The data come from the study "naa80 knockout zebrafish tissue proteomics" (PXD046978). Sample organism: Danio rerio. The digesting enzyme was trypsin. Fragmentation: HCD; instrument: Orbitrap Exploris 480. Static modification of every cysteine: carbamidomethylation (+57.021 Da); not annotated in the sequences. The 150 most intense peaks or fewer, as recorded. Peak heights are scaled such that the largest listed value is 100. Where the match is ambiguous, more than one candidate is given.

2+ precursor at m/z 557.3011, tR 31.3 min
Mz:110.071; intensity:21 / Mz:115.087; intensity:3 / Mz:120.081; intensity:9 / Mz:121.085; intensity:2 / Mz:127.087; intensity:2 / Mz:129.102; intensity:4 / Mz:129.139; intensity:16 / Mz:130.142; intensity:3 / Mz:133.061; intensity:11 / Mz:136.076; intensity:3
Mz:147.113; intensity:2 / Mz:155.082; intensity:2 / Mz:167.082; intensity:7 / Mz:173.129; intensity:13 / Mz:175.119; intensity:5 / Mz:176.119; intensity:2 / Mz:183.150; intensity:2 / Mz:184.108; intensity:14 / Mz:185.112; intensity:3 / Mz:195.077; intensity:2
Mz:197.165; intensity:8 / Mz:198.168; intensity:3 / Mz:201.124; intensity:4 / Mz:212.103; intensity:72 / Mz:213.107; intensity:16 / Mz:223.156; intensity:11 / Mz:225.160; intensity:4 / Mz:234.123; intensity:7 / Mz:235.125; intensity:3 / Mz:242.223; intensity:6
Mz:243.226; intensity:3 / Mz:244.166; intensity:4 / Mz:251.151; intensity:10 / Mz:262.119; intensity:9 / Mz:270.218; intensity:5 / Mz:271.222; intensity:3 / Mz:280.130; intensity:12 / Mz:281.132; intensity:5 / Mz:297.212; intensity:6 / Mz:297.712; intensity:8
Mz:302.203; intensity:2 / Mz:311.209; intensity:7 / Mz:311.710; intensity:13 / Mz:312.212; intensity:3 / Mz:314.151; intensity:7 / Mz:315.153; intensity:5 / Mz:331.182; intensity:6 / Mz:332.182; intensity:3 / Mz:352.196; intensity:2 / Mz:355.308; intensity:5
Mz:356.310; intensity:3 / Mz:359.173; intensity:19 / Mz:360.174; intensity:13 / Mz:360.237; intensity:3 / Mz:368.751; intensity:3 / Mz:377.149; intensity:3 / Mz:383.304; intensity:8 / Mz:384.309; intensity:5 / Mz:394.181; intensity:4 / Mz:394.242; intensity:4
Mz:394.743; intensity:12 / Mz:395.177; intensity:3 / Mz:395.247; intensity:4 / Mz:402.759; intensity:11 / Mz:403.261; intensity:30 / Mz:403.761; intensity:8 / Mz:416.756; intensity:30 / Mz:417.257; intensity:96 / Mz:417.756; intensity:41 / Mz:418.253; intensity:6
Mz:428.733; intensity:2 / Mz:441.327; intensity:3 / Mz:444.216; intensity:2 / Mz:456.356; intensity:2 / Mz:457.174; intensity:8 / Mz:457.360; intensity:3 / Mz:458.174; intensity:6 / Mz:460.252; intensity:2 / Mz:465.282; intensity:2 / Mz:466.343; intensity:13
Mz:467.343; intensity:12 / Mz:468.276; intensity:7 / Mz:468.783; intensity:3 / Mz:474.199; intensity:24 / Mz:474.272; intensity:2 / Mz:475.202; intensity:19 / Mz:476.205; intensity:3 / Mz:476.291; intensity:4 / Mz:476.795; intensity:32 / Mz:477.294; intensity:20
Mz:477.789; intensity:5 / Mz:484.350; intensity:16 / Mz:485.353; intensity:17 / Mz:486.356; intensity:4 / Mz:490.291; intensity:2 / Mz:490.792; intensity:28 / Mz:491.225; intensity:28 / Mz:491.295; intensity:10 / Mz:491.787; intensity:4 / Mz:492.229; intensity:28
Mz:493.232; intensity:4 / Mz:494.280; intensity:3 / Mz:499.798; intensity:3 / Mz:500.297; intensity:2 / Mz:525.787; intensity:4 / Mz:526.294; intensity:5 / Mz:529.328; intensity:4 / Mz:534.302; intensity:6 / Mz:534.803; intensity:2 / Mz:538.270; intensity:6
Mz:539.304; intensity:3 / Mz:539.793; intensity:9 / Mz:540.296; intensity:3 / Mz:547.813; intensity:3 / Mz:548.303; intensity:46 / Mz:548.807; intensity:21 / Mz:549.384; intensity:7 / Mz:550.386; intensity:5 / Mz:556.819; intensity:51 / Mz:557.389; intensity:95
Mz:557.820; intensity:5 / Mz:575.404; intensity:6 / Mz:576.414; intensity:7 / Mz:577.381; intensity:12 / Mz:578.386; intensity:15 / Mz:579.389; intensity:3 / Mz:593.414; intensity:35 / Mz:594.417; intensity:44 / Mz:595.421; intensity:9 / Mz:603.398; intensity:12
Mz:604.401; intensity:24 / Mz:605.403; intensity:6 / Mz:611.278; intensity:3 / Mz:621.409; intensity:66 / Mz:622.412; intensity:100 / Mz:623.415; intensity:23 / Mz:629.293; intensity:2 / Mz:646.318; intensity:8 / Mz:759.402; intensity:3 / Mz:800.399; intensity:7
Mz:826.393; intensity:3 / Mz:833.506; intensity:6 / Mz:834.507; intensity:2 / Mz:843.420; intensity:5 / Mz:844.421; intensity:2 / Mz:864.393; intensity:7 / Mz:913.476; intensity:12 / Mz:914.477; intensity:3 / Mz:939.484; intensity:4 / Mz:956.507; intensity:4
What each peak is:
147.113	y1 +K
460.252	y5
646.318	y7 +GE
759.402	y8 +L
428.733	y9^2+ +P
913.476	y10 +G
201.124	b2 +TV
129.102	y1-H2O
629.293	y7-NH3
173.129	a2
914.477	y10 isotope
Interpretation: TVGPLGEGGAQK (unlikely)
Neutral mass: 1112.588 Da